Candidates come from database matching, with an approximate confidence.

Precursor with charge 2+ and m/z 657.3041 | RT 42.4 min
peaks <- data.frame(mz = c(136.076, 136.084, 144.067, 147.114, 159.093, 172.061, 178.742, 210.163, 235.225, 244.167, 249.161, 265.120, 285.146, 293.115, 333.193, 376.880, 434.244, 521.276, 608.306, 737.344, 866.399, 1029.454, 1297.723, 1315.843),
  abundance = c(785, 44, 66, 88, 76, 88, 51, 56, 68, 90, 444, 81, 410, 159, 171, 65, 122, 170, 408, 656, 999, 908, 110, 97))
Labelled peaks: 147.114 = y1, 333.193 = y2, 434.244 = y3, 521.276 = y4, 608.306 = y5, 737.344 = y6, 866.399 = y7, 1029.454 = y8, 172.061 = b1, 285.146 = b2, 144.067 = a1, 265.120 = int YE-CO, 293.115 = int YE, 136.076 = immonium Y, 159.093 = immonium W
Interpretation: (+42.01)-EIYEESSTWK
Probability: 99%
PTMs: acetylation on the N-terminus
Calculated monoisotopic mass: 1312.5823 Da
Matched intensity: 84%
Bonds covered: 9 of 9
Observed mass: 1312.594 Da
Order taken from the database: none

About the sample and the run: The origin of the sample is Homo sapiens. Enzyme: trypsin. Peptide fragmentation: HCD.